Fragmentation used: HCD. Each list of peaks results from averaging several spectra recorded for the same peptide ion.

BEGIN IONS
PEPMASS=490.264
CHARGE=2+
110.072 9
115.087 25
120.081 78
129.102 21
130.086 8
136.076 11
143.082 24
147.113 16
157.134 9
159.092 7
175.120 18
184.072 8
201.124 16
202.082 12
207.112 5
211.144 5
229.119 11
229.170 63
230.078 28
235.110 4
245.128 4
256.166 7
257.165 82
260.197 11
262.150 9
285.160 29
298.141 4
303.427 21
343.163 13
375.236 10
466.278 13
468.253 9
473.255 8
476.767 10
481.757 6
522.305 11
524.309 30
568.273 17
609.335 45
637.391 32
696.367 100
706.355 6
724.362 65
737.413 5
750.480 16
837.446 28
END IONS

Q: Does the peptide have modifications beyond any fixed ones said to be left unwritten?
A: No, there is none to report.

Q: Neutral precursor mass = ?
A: (m/z − 1.00728) × 2 = 978.513 Da.

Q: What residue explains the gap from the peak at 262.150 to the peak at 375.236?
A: Gap 113.086: leucine or isoleucine (L/I), residue mass 113.084.

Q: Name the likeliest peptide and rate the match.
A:
- AALDSFLSR | secure

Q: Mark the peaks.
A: 115.087 [a2], 120.081 [Imm-F], 143.082 [b2], 175.120 [y1], 245.128 [y2-NH3], 256.166 [b3], 262.150 [y2], 375.236 [y3], 481.757 [precursor-NH3^2], 522.305 [y4], 609.335 [y5], 706.355 [y6-H2O], 724.362 [y6], 837.446 [y7]

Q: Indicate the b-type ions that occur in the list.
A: b2 and b3.

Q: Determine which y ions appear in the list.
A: y1, y2, y3, y4, y5, y6 and y7.

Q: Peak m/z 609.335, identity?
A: The ion y5 accounts for m/z 609.335: the last 5 residues (SFLSR), charge 1+.